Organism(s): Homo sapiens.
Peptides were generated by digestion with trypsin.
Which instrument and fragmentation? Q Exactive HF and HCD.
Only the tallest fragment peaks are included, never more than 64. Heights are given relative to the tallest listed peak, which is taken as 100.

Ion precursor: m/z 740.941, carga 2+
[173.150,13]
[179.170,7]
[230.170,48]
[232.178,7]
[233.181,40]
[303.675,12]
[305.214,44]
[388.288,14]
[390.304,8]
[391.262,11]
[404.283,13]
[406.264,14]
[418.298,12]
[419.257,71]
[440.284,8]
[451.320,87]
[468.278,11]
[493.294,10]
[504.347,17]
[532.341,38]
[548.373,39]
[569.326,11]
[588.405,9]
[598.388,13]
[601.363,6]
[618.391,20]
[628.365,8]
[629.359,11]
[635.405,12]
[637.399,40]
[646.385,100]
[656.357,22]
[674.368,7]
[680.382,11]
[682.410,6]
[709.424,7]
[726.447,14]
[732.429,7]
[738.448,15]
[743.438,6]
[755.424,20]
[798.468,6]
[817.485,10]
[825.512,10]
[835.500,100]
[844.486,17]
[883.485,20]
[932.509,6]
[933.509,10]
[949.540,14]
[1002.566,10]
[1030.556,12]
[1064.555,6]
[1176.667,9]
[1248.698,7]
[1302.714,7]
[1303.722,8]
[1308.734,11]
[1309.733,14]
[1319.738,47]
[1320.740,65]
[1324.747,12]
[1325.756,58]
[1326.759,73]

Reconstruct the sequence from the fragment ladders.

The precursor is at m/z 740.941, its charge is 2+, and its neutral mass is 1479.867 Da.

y ladder as read from the C-terminus, with water plus a proton (19.018) as the base:
y1 451.320: +432.302 = K(+304.21)
y2 637.399: +186.079 = W
y3 738.448: +101.049 = T
y4 835.500: +97.052 = P
y5 949.540: +114.040 = N
Step from the final y ion to the whole peptide (MH+): 531.33 = a mass that would fit A + R, or L/I + N, or Q + V, after taking off the terminal +304.21

The b ions, taken from the N-terminus, build up from a proton (1.007):
b1 419.257: +418.250 = N with the terminal +304.21
b2 532.341: +113.084 = L/I
b3 646.385: +114.044 = N
b4 743.438: +97.053 = P
b5 844.486: +101.048 = T
b6 1030.556: +186.070 = W
What is left from the last b ion to MH+ less water: 432.31 = K(+304.21)

Spectrum assigned to [TMTpro]-NLNPTWK[TMTpro] (calc. 1479.869 Da). The mass differences alone cannot distinguish L from I.

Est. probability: 99%
Assignments: 305.214 -> tag ion, 391.262 -> a_1, 419.257 -> b_1, 451.320 -> y_1, 504.347 -> a_2, 532.341 -> b_2, 618.391 -> a_3, 629.359 -> b_3-17, 637.399 -> y_2, 646.385 -> b_3, 732.429 -> parent-17^2, 738.448 -> y_3, 743.438 -> b_4, 817.485 -> y_4-18, 835.500 -> y_4, 844.486 -> b_5, 932.509 -> y_5-17, 949.540 -> y_5, 1002.566 -> a_6, 1030.556 -> b_6